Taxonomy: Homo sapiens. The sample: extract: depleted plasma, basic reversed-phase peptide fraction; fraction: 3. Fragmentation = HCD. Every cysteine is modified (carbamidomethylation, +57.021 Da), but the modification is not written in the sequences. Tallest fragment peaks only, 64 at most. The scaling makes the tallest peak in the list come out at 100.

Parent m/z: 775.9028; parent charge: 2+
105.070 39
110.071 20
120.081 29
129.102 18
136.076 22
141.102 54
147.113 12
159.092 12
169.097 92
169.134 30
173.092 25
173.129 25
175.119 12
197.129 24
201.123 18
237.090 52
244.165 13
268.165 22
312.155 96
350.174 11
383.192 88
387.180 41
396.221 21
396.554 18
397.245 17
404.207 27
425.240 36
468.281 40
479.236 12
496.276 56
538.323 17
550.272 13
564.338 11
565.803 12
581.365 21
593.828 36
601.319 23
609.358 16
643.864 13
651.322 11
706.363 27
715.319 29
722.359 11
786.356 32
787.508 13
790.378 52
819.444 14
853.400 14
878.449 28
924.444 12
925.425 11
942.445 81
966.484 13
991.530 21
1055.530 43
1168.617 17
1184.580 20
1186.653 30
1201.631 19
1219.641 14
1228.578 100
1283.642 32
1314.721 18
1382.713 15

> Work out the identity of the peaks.
int PVD (312.155), b2 (169.097), b4 (383.192), y9 (942.445), b5 (496.276), a2 (141.102), y2 (237.090), y10 (1055.530), a5 (468.281), int PVDL (425.240), y12 (1283.642), y7 (786.356), int PV-CO (169.134), y6 (715.319), y9-CH4SO (878.449), y2-CH4SO (173.092), int PV (197.129), b12++ (601.319), b3 (268.165), y10-CH4SO (991.530), a6 (581.365), imm H (110.071), b12 (1201.631), b13 (1314.721), int PVDLL (538.323), y11 (1168.617), b6 (609.358), y13 (1382.713), y12-CH4SO (1219.641), int HNNL (479.236), y3 (350.174), y6-CH4SO (651.322), y7-CH4SO (722.359), y9-NH3 (925.425)

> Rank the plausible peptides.
APVDLLGVAHNNLM[Oxidation]A
Reliability: 99%

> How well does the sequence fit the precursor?
The error is -0.8 ppm, given a calculated m/z of 775.9034.